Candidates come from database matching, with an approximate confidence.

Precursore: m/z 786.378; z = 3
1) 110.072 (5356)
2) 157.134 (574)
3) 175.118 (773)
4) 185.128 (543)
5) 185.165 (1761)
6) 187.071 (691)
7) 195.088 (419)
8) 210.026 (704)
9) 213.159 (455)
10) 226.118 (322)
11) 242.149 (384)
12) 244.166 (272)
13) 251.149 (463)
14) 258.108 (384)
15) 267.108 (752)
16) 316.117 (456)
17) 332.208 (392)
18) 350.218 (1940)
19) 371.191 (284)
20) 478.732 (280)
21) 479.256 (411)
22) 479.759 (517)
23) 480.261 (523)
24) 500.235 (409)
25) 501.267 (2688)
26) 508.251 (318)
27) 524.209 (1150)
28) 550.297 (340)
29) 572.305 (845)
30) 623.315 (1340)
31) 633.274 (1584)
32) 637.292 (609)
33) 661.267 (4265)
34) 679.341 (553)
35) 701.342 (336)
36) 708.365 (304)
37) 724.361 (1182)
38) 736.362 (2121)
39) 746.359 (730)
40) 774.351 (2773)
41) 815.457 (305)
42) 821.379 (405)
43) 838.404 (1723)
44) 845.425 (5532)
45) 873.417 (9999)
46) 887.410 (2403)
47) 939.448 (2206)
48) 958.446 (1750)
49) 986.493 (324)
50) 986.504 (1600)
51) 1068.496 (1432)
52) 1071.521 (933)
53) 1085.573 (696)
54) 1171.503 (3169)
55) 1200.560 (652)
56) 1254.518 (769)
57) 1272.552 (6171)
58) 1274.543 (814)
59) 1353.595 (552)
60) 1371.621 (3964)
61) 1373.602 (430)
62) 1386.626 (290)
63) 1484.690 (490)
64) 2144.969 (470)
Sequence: VLHEAEGHIVTCETNTGEVYR (confidence 99%)
Molecular formula: C100H157N29O35S
Calculated mass: 2356.1118 Da
Share of listed intensity explained: 69%
Taxon: Homo sapiens
Neutral mass: 2356.112 Da
Explained peaks: [(175.118, "y1"), (623.315, "y5"), (724.361, "y6"), (838.404, "y7"), (939.448, "y8"), (1068.496, "y9"), (1171.503, "y10"), (1272.552, "y11"), (1371.621, "y12"), (1484.690, "y13"), (2144.969, "y19"), (213.159, "b2"), (350.218, "b3"), (479.256, "b4"), (550.297, "b5"), (679.341, "b6"), (736.362, "b7"), (873.417, "b8"), (986.504, "b9"), (1085.573, "b10"), (821.379, "y7-NH3"), (332.208, "b3-H2O"), (887.410, "b17-H2O^2"), (185.165, "a2"), (708.365, "a7"), (845.425, "a8"), (187.071, "internal-EG"), (195.088, "internal-GH"), (251.149, "internal-LH"), (258.108, "internal-AEG"), (267.108, "internal-HE"), (110.072, "imm H")]

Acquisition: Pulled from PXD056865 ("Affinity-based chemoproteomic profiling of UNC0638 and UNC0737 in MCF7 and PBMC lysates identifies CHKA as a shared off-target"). The sample analysed here came from Homo sapiens. Experimental condition: strain: MCF7; material: whole cell lysate; extract: affinity pull-down on immobilised UNC0965 (biotinylated UNC0638). Proteolysis: trypsin. Instrument = Q Exactive. Charge deconvolution was applied to those fragments whose charge was readable.